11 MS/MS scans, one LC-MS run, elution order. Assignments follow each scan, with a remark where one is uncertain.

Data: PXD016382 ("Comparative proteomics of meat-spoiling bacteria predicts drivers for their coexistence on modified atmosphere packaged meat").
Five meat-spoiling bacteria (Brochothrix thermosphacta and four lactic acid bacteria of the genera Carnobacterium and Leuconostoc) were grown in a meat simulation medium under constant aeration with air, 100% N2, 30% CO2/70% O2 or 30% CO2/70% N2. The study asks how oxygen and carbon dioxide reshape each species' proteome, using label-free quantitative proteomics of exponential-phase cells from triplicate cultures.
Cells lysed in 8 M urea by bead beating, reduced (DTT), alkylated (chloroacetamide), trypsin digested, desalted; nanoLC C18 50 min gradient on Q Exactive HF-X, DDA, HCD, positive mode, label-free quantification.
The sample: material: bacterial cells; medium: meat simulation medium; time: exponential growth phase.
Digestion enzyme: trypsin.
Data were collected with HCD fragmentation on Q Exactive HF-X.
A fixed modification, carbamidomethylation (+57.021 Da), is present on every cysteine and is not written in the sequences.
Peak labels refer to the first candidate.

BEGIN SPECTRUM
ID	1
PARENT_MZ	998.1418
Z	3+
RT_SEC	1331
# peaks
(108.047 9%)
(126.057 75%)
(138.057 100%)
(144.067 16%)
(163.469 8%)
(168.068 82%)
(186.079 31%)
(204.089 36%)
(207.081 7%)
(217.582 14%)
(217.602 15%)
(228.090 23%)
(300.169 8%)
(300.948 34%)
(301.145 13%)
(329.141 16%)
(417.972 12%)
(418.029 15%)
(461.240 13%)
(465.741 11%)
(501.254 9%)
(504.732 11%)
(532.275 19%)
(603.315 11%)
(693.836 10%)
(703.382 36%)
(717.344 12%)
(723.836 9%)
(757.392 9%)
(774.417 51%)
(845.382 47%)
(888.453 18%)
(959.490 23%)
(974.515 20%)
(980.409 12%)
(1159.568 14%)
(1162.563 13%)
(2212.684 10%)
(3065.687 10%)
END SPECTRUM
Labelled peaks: no ion series assigned
Peptide call: unassigned

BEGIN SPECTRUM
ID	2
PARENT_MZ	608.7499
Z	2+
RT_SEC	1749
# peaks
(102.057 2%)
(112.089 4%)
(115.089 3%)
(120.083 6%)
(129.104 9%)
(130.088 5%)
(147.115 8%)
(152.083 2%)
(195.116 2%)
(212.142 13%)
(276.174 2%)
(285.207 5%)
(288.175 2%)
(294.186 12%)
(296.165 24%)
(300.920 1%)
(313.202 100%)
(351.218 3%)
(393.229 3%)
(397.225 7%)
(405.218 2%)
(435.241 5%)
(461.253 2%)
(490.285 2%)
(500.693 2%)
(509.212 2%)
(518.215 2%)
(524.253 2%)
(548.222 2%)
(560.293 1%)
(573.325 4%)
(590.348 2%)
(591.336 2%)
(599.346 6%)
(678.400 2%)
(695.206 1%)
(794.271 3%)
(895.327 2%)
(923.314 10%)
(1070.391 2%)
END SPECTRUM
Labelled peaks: no ion series assigned
Peptide call: no peptide assigned

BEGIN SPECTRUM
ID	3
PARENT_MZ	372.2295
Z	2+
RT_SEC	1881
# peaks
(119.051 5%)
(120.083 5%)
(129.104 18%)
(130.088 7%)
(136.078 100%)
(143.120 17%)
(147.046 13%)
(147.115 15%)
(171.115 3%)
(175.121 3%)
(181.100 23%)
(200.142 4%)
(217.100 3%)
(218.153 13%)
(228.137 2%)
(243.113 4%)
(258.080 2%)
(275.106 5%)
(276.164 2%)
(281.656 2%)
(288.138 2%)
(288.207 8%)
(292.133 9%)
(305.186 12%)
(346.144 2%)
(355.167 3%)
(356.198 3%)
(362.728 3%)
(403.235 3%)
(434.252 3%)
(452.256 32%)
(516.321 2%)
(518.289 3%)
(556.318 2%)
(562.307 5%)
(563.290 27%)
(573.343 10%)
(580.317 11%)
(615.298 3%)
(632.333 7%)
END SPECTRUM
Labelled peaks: no ion series assigned
Peptide call: no peptide assigned

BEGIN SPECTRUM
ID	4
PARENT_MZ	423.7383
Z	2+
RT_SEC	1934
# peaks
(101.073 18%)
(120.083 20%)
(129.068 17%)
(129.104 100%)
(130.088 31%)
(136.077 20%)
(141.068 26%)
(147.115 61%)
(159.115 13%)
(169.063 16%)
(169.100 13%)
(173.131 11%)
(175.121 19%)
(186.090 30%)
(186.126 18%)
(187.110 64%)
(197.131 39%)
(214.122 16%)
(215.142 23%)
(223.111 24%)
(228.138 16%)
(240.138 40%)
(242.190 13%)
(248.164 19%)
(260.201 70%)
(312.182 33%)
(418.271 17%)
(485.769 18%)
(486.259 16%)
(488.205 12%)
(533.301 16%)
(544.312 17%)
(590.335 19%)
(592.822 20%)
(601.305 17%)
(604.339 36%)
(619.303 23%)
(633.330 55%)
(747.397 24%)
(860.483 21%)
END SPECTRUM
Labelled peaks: no ion series assigned
Peptide call: not identified

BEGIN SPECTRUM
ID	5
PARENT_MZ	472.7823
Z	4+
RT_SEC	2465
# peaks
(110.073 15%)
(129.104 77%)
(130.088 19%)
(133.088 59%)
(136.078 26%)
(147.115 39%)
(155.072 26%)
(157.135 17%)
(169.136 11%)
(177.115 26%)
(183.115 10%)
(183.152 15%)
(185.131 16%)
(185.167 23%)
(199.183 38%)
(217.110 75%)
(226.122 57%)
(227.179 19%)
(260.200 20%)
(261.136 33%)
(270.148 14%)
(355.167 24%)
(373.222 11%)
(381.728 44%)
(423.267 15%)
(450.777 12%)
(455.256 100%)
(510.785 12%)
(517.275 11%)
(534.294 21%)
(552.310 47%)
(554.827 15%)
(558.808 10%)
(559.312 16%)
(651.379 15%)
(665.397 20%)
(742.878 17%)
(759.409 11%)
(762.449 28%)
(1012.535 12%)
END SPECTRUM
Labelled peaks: 147.115 (y1 +K), 260.200 (y2 +L), 423.267 (y3 +Y), 552.310 (y4 +E), 665.397 (y5 +I), 762.449 (y6 +P), 381.728 (y6(2+)), 227.179 (b2 +IL), 129.104 (y1-H2O), 130.088 (y1-NH3), 534.294 (y4-H2O), 169.136 (b3-H2O(2+)), 554.827 (b11-H2O(2+)), 199.183 (a2), 270.148 (internal PAT), 136.078 (imm. Y)
Peptide call: ILKGESKPATTPIEYLK [90%]
Precursor error: +15.0 ppm
From protein: Tryptophan ABC transporter substrate-binding protein (trpX, A0AAW9K018)
Residues the ladder does not order: K3-T11

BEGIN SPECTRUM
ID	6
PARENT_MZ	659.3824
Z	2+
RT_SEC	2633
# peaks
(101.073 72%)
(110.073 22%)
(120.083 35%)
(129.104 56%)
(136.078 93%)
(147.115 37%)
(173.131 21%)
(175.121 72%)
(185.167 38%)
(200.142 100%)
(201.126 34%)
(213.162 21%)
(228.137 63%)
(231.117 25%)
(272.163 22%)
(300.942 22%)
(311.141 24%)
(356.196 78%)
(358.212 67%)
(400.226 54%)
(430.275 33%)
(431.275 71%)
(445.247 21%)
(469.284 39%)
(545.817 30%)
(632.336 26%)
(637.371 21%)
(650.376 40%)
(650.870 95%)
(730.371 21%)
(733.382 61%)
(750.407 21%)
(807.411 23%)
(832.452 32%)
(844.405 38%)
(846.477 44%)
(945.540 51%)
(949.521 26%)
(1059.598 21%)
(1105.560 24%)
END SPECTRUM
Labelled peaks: 175.121 (y1 +R), 750.407 (y6), 545.817 (y9(2+) +QLV), 228.137 (b2 +NL), 356.196 (b3 +Q), 469.284 (b4 +L), 632.336 (y5-NH3), 733.382 (y6-NH3), 832.452 (y7-NH3), 945.540 (y8-NH3), 200.142 (a2), 650.376 (p-H2O(2+)), 650.870 (p-NH3(2+)), 173.131 (internal VT-CO), 185.167 (internal LV-CO), 201.126 (internal VT), 213.162 (internal LV), 101.073 (imm. Q), 120.083 (imm. F)
Peptide call: NLQLVTGFNRR [90%]
Precursor error: +14.4 ppm
From protein: Gfo/Idh/MocA family oxidoreductase (RAK27_11270, A0AAW9K3D4)
Residues the ladder does not order: N1-L2, T6-R10

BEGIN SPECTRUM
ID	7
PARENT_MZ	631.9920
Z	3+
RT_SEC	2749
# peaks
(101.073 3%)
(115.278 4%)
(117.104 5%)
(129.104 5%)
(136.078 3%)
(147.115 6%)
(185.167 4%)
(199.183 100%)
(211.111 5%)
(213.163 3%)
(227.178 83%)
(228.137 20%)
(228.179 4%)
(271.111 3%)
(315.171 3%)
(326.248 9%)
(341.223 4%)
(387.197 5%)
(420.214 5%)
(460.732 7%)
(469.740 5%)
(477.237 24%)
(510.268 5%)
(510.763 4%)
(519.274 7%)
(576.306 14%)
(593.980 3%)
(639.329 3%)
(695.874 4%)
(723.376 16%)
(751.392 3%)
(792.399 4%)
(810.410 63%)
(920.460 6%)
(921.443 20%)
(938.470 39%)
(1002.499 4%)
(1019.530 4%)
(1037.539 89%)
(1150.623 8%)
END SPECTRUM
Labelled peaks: no ion series assigned
Peptide call: no reliable match

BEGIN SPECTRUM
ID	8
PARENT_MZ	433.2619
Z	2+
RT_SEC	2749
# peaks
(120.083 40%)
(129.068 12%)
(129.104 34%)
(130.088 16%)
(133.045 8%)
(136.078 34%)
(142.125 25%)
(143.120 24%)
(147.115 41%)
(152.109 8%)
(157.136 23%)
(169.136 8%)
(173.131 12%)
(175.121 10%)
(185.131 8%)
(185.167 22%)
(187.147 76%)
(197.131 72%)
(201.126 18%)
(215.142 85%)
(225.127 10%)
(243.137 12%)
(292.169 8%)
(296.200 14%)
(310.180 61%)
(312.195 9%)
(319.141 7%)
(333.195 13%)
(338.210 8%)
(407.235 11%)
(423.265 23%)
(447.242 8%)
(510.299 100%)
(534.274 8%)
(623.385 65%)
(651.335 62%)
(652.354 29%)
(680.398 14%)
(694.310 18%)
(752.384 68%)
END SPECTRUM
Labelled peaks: 147.115 (y1 +K), 310.180 (y2 +Y), 423.265 (y3 +L), 510.299 (y4 +S), 623.385 (y5 +L), 312.195 (y5(2+)), 243.137 (b2 +EI), 129.104 (y1-H2O), 130.088 (y1-NH3), 292.169 (y2-H2O), 225.127 (b2-H2O), 338.210 (b3-H2O), 215.142 (a2), 173.131 (internal LS-CO), 201.126 (internal LS), 136.078 (imm. Y)
Peptide call: EILSLYK [90%]
Precursor error: +15.7 ppm
From protein: LLM class flavin-dependent oxidoreductase (RAK27_13530, A0AAW9JVS1)
Residues the ladder does not order: E1-I2

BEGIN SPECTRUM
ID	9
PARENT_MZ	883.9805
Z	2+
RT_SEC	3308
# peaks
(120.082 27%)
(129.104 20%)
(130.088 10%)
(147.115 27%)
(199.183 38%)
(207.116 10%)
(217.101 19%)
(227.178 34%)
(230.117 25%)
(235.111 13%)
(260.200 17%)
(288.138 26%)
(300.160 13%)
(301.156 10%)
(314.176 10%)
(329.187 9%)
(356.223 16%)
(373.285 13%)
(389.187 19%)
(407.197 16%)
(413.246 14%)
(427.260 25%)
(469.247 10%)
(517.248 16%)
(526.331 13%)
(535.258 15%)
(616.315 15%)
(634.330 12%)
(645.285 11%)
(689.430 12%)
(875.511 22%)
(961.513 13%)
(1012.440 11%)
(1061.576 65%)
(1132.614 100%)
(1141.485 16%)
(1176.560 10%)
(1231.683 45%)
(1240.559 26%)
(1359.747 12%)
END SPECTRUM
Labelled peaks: no ion series assigned
Peptide call: no confident match

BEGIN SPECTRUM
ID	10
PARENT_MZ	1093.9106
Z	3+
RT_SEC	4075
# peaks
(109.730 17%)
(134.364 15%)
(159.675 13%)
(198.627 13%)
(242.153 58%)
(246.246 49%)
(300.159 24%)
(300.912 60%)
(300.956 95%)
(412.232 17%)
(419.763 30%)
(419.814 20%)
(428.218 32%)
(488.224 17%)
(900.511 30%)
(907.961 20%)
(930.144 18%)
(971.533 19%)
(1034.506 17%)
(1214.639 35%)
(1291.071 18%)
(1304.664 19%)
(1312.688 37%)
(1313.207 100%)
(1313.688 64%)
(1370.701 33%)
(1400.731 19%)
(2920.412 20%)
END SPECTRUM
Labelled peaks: 412.232 (y4), 900.511 (y8), 971.533 (y9 +A), 1214.639 (y11 +NE), 907.961 (y16(2+)), 1312.688 (y23(2+)), 300.159 (b3 +GEI), 428.218 (b4 +Q)
Peptide call: GEIQLDPFITHTLPFDQINEAFDLLHAGK [90%]
Precursor error: +14.9 ppm
From protein: S-(hydroxymethyl)glutathione dehydrogenase (RAK27_03710, A0AAW9JYH8)
Residues the ladder does not order: G1-I3, L5-D6, P7-L13, P14-I18, N19-E20, F22-L25, H26-K29

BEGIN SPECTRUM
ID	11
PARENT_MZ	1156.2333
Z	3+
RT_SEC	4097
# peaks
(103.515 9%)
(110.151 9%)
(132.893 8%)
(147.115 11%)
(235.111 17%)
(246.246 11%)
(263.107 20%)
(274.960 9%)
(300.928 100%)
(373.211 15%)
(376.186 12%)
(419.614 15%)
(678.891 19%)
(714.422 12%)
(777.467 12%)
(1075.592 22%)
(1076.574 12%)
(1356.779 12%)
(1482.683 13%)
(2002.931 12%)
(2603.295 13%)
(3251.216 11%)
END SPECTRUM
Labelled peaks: no ion series assigned
Peptide call: unassigned